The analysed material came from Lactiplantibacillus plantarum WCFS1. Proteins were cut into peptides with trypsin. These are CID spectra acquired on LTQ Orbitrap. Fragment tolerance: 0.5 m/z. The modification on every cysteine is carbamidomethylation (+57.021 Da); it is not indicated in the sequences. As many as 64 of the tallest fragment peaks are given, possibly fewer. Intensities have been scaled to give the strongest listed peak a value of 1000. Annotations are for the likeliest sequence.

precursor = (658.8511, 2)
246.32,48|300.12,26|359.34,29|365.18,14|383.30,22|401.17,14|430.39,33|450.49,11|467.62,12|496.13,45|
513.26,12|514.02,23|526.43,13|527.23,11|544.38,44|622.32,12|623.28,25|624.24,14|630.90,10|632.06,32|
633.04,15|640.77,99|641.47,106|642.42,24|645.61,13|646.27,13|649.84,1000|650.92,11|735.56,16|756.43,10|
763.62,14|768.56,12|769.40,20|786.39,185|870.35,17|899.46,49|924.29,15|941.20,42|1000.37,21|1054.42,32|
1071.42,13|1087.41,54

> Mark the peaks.
649.84	precursor-H2O^2+
786.39	y7
641.47	b6-H2O or y6-NH3
1087.41	y10
899.46	y8
246.32	y2
544.38	y5
430.39	y4
1054.42	b10-NH3
359.34	y3
300.12	b3-NH3
1000.37	y9

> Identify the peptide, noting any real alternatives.
QTSTLQNNAIAR
Match probability: 0.99

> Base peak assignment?
m/z 649.84 is labelled precursor-H2O^2+, which refers to the whole peptide after loss of water.